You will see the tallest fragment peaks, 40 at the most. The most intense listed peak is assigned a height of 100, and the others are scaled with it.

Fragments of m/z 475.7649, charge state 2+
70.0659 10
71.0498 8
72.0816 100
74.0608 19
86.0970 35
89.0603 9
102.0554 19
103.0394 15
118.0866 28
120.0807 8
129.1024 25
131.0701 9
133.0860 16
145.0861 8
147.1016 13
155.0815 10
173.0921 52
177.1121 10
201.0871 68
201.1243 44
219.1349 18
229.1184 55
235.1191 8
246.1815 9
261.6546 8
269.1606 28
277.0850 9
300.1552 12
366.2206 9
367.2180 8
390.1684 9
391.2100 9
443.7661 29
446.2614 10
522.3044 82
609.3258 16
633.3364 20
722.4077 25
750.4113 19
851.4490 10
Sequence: VELYAEKV (90%); or M(ox)EIKITTV (5%)
Formula: C44H71N9O14
Precursor error: +3.4 ppm
Intensity explained: 39%
Neutral mass: 949.515 Da
Order not fixed by the main ion series: A5-E6
Fragment ions for the leading candidate:
ion	m/z
y1	118.09
y2	246.18
y4	446.26
y5	609.33
y6	722.41
y7	851.45
b2	229.12
a2	201.12
imm(V)	72.08
imm(L/I)	86.10
imm(E)	102.06

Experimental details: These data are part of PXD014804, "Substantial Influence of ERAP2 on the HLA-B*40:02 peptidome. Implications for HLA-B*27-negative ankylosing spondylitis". The sample derives from Homo sapiens. A protease was not used on the sample before the peptides were measured. Acquired on Q Exactive with HCD.